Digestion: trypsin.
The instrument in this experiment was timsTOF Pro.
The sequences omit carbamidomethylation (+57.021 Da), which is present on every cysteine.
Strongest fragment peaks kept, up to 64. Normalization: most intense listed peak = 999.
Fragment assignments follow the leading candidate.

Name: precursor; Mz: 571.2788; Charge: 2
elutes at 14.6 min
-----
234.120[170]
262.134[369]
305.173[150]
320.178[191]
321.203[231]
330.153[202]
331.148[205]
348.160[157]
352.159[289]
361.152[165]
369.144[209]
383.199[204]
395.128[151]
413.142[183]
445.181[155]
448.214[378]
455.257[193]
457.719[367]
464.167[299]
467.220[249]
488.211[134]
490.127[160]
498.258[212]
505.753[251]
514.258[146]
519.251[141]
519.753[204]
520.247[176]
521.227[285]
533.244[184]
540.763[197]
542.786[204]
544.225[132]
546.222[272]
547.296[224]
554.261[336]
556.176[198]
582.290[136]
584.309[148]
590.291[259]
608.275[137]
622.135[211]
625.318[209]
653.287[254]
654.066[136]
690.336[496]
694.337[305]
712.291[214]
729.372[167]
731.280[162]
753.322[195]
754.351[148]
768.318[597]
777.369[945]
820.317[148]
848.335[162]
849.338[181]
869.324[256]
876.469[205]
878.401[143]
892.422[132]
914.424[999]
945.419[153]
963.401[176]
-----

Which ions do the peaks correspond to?
262.13 [y2]; 348.16 [b3-NH3]; 448.21 [y3]; 457.72 [y7^2]; 467.22 [int. HSLE]; 514.26 [y8^2]; 547.30 [b5-H2O]; 690.34 [y5]; 694.34 [b6]; 777.37 [y6]; 914.42 [y7]

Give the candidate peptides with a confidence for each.
#1 NIHSLEWDK (99%)

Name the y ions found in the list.
y2, y3, y5, y6, y7 and y8.